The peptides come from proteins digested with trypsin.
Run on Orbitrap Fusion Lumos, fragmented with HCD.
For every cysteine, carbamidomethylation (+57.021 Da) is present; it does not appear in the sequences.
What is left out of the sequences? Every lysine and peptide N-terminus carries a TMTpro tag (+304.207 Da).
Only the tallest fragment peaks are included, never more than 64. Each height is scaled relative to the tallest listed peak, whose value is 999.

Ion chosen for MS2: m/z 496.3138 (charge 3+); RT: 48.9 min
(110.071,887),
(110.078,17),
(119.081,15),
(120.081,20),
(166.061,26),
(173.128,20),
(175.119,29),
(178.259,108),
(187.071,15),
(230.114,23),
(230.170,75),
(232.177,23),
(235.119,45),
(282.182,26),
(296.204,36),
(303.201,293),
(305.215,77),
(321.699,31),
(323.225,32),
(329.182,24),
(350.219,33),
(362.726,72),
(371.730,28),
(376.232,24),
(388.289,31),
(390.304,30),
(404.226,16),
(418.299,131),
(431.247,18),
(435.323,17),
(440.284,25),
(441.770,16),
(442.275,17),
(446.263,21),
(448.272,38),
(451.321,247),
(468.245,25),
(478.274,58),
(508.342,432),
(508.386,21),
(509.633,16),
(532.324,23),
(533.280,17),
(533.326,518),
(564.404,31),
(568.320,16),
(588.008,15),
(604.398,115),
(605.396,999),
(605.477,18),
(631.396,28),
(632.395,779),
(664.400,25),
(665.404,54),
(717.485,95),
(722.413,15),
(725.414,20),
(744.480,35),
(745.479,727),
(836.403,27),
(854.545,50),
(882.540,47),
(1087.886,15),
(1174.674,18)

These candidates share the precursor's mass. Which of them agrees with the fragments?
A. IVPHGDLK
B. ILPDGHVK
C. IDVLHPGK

C, that is, IDVLHPGK. Number of matched b and y ions: 3 for A, 3 for B and 11 for C.

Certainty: 99%
Matched peaks:
| m/z | ion |
|---|---|
| 451.321 | y1 +K |
| 508.342 | y2 +G |
| 605.396 | y3 +P |
| 303.201 | y3++ |
| 371.730 | y4++ +H |
| 418.299 | b1 +I |
| 533.326 | b2 +D |
| 632.395 | b3 +V |
| 745.479 | b4 +L |
| 882.540 | b5 +H |
| 441.770 | b5++ |
| 390.304 | a1 |
| 604.398 | a3 |
| 717.485 | a4 |
| 854.545 | a5 |
| 235.119 | int. HP |
| 350.219 | int. VLH |
| 110.071 | imm(H) |
| 305.215 | intact tag |
| 442.275 | b5++ iso1 |